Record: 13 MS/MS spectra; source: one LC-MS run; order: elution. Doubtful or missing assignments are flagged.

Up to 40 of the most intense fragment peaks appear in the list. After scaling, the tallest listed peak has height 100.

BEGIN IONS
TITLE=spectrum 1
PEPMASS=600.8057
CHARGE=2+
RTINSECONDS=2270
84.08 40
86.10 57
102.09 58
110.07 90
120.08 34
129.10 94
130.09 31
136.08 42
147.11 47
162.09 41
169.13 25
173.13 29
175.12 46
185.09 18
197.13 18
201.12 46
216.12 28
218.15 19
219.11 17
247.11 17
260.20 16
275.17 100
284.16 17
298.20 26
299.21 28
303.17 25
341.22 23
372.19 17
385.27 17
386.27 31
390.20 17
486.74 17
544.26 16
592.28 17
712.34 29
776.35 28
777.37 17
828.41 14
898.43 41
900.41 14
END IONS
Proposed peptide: no confident match

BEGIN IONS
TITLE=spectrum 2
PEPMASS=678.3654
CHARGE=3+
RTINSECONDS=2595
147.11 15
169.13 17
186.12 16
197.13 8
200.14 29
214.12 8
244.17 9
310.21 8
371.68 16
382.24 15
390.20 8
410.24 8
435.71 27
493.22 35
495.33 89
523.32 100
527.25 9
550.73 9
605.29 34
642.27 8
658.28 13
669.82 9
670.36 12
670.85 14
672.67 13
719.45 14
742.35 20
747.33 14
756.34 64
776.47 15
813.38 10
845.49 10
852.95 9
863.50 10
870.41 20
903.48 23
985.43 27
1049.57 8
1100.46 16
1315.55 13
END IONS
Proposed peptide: [Carbamidomethyl]-GITGIEDKEAWHGKPLPK
Confidence in the match: 0.30
Runners-up: something unlisted (confidence 0.70)
Peak assignments:
- y1+, 147.11
- a2+, 200.14
- y2+, 244.17
- y7+, 776.47
- y15++, 852.95
- y16++, 903.48

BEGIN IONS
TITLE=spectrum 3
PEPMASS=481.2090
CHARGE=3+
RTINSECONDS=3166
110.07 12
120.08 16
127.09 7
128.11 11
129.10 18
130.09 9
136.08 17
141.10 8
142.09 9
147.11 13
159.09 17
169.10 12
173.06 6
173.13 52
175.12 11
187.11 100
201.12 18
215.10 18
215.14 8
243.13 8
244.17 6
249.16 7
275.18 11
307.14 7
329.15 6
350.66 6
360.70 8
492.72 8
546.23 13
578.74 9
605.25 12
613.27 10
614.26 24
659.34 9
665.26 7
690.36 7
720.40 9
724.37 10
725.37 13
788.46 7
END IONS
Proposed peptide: DVAGDIFHQQC[Carbamidomethyl]K + an aluminium ion in place of three protons (+23.958 Da) (site open)
Confidence in the match: 0.40
Runners-up: something unlisted (confidence 0.60)
Peak assignments:
- H immonium, 110.07
- F immonium, 120.08
- y1-H2O+, 129.10
- y1-NH3+, 130.09
- y1+, 147.11
- a2+, 187.11
- b2+, 215.10
- y2+, 307.14
- y5++, 350.66
- y4-NH3+, 546.23
- y9++, 578.74
- y10-H2O++, 605.25
- y10++, 614.26

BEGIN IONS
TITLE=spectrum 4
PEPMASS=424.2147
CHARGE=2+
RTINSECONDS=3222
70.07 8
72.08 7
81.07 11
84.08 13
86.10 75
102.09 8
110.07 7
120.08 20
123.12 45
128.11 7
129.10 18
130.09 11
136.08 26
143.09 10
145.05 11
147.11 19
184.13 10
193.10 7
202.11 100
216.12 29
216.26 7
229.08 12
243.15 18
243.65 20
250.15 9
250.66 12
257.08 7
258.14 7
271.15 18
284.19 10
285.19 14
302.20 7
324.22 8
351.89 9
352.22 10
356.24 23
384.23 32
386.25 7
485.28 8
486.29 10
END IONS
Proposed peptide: no reliable match

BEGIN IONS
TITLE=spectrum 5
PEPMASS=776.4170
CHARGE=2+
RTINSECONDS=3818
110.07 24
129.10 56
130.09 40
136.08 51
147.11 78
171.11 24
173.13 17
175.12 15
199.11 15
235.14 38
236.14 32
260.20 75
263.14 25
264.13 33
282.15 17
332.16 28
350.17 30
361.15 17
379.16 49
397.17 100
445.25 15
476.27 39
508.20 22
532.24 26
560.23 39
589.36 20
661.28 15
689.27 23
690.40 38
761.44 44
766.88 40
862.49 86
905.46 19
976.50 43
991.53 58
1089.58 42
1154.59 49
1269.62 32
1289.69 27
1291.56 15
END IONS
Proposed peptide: VYSILAS[Formyl]TLKDEGK
Confidence in the match: 0.30
Runners-up: something unlisted (confidence 0.70)
Peak assignments:
- y1-H2O+, 129.10
- y1-NH3+, 130.09
- Y immonium, 136.08
- y1+, 147.11
- a2+, 235.14
- b2+, 263.14
- b3-H2O+, 332.16
- b3+, 350.17
- b4-H2O+, 445.25
- y8+, 905.46
- y9+, 976.50
- y10+, 1089.58
- y12+, 1289.69

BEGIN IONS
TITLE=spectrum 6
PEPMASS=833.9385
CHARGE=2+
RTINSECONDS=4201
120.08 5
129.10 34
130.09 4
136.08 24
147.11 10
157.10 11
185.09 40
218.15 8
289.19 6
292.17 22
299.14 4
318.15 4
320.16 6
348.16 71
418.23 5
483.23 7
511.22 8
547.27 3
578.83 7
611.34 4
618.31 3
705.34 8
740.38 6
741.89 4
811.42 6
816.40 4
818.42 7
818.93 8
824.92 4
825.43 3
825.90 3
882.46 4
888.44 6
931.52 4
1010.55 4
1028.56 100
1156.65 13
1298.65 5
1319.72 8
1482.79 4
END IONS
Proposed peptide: [Delta:H(2)C(2)]-SAYYKPLLSAEEAAK
Confidence in the match: 0.90
Runners-up: none
Precursor error: +0.6 ppm; Bond coverage: 13 of 14; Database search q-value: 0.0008
Peak assignments:
- y1-H2O+, 129.10
- y1-NH3+, 130.09
- Y immonium, 136.08
- y1+, 147.11
- a2+, 157.10
- b2+, 185.09
- y2+, 218.15
- y3+, 289.19
- YK internal, 292.17
- a3+, 320.16
- b3+, 348.16
- y4+, 418.23
- a4+, 483.23
- b4+, 511.22
- y5+, 547.27
- y11++, 578.83
- PLLSAE internal, 611.34
- y6+, 618.31
- y7+, 705.34
- y13++, 741.89
- y8+, 818.42
- p-NH3++, 825.43
- y9+, 931.52
- y10-H2O+, 1010.55
- y10+, 1028.56
- y11+, 1156.65
- y12+, 1319.72
- y13+, 1482.79

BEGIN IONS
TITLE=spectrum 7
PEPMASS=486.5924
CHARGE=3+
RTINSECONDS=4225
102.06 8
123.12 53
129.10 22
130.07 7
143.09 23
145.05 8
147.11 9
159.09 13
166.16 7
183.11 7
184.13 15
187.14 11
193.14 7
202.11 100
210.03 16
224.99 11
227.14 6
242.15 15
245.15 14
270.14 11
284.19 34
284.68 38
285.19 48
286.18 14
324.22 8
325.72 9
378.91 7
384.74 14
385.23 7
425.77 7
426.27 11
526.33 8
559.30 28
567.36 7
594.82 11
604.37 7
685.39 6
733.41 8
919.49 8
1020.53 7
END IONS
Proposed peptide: [Acetyl]-NLAPTWEELSKK
Confidence in the match: 0.75
Runners-up: something unlisted (confidence 0.25)
Peak assignments:
- E immonium, 102.06
- y1-H2O+, 129.10
- y1+, 147.11
- W immonium, 159.09
- a2+, 242.15
- b2+, 270.14
- y9++, 559.30
- y10++, 594.82
- y5+, 604.37
- y6+, 733.41
- y7+, 919.49
- y8+, 1020.53

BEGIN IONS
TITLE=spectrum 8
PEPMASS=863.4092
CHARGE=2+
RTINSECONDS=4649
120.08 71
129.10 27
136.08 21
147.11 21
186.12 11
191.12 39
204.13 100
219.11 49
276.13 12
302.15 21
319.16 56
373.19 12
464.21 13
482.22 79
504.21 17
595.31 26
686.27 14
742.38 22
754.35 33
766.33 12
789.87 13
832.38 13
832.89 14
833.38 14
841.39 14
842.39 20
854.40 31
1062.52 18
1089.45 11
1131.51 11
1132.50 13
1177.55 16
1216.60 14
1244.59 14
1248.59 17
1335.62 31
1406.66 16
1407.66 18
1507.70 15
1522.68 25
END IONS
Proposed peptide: FATASADGQIFIYDGK with a sodium ion in place of a proton (+21.982 Da); the site is not settled
Confidence in the match: 0.90
Runners-up: none
Peak assignments:
- F immonium, 120.08
- y1-H2O+, 129.10
- Y immonium, 136.08
- y1+, 147.11
- y2-H2O+, 186.12
- a2+, 191.12
- y2+, 204.13
- b2+, 219.11
- b3-H2O+, 302.15
- y3+, 319.16
- b4-H2O+, 373.19
- y4-H2O+, 464.21
- y4+, 482.22
- y5+, 595.31
- b7+, 686.27
- y6+, 742.38
- y14++, 754.35
- y15++, 789.87
- p-H2O++, 854.40
- b11+, 1131.51
- y10+, 1177.55
- a12+, 1216.60
- b12+, 1244.59
- y11+, 1248.59
- y12+, 1335.62
- y13+, 1406.66
- b13+, 1407.66
- y14+, 1507.70
- b14+, 1522.68

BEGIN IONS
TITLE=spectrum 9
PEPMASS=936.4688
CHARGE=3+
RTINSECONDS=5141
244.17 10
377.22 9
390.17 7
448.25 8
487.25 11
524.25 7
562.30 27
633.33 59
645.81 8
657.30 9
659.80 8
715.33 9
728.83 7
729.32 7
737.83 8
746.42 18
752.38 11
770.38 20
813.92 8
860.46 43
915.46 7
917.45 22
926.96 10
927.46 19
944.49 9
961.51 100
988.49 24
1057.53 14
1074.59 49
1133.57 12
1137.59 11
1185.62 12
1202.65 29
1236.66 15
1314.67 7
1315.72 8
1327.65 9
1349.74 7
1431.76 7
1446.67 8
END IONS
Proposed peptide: FAAEHTIFASNTSS[Formyl]LQITNIANATTR
Confidence in the match: 0.35
Runners-up: FAAEHTIFASNTS[Formyl]SLQITNIANATTR (confidence 0.35); FAAEHTIFAS[Formyl]NTSSLQITNIANATTR (confidence 0.15); something unlisted (confidence 0.15)
The doubt is over which residue is modified.
Peak assignments (best match):
- y3+, 377.22
- y4+, 448.25
- y5+, 562.30
- y6+, 633.33
- b12++, 645.81
- b6+, 657.30
- b14-H2O++, 737.83
- y7+, 746.42
- b7-H2O+, 752.38
- b7+, 770.38
- y8+, 860.46
- b8+, 917.45
- y9-NH3+, 944.49
- y9+, 961.51
- b9+, 988.49
- y10+, 1074.59
- y11-NH3+, 1185.62
- y11+, 1202.65

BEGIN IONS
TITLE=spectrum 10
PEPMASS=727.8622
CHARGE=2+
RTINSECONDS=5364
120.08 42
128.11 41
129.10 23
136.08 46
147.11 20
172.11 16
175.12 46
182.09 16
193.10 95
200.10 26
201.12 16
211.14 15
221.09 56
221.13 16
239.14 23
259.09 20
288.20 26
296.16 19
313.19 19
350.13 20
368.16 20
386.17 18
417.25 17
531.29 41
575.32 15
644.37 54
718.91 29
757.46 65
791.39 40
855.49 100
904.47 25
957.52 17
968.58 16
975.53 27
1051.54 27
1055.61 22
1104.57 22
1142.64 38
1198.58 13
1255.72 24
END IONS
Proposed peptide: [Acetyl]-LTM[Oxidation]FLTDSNNIK
Confidence in the match: 0.70
Runners-up: something unlisted (confidence 0.30)
Peak assignments:
- F immonium, 120.08
- a1+, 128.11
- y1-H2O+, 129.10
- y1+, 147.11
- b2-H2O+, 239.14
- b3-H2O+, 386.17
- y5+, 575.32
- y7+, 791.39
- y8+, 904.47
- y9+, 1051.54
- y10+, 1198.58

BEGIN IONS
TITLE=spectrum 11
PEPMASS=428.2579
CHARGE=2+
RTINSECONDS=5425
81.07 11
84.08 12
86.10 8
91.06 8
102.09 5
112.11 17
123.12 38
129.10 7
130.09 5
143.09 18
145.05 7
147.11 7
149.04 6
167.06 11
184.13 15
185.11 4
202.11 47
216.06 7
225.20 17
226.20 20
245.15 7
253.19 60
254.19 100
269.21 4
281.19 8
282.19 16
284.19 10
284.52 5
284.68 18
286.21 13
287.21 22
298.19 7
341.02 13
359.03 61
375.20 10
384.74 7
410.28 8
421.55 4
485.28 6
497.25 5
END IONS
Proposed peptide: [Delta:H(2)C(2)]-LWNGLVK
Confidence in the match: 0.40
Runners-up: something unlisted (confidence 0.60)
Peak assignments:
- K-NH3 immonium, 84.08
- L/I immonium, 86.10
- a1+, 112.11
- y1-H2O+, 129.10
- y1-NH3+, 130.09
- y1+, 147.11
- a2+, 298.19
- b4+, 497.25

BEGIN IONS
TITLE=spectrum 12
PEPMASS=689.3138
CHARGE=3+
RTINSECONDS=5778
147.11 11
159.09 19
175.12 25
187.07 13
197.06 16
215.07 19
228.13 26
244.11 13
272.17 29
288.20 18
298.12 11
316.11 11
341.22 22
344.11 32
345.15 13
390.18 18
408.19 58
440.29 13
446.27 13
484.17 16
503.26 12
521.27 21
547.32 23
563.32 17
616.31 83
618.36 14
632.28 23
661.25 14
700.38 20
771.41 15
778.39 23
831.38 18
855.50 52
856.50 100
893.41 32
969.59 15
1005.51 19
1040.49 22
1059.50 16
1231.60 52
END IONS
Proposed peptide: [Acetyl]-DGETGWFPESFAHSITSR
Confidence in the match: 0.35
Runners-up: something unlisted (confidence 0.65)
Peak assignments:
- W immonium, 159.09
- y1+, 175.12
- a2+, 187.07
- b2-H2O+, 197.06
- b2+, 215.07
- a3+, 316.11
- b3+, 344.11
- TGW internal, 345.15
- b5-H2O+, 484.17
- y9++, 503.26
- y5+, 563.32
- y11++, 616.31
- y6+, 700.38
- y7+, 771.41
- y9+, 1005.51
- y11+, 1231.60

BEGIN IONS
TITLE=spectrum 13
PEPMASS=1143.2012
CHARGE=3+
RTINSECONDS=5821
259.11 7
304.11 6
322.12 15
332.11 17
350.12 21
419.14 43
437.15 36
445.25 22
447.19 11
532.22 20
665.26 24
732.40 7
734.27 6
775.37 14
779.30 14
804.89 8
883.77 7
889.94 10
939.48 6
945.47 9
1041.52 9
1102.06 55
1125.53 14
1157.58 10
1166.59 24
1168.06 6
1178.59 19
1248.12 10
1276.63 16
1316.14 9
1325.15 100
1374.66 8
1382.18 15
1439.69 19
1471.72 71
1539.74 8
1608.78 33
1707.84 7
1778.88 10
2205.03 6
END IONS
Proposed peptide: [Acetyl]-C[Carbamidomethyl]FSIDNPGYEPEVVAVHPGGDTVAVGGTDGNVR
Confidence in the match: 0.90
Runners-up: none
Precursor error: +0.9 ppm; Bond coverage: 18 of 32; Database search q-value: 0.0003
Peak assignments:
- a2+, 322.12
- b2-H2O+, 332.11
- b2+, 350.12
- b3-H2O+, 419.14
- b3+, 437.15
- y4+, 445.25
- PGYE internal, 447.19
- b4-H2O+, 532.22
- b5+, 665.26
- y8+, 775.37
- b6+, 779.30
- y17++, 804.89
- y19++, 889.94
- y20++, 939.48
- y10+, 945.47
- y23++, 1102.06
- y24-H2O++, 1157.58
- y24++, 1166.59
- y25++, 1248.12
- y26++, 1276.63
- y27-H2O++, 1316.14
- y27++, 1325.15
- y15+, 1374.66
- y28++, 1382.18
- y29++, 1439.69
- y16+, 1471.72
- y31++, 1539.74
- y17+, 1608.78
- y18+, 1707.84
- y19+, 1778.88

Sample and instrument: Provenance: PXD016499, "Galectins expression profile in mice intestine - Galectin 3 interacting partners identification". Species sampled: Mus musculus. Recorded for this sample: strain: C57BL/6; material: jejunum enterocytes. The enzyme used for digestion was trypsin. The fragments were produced by HCD.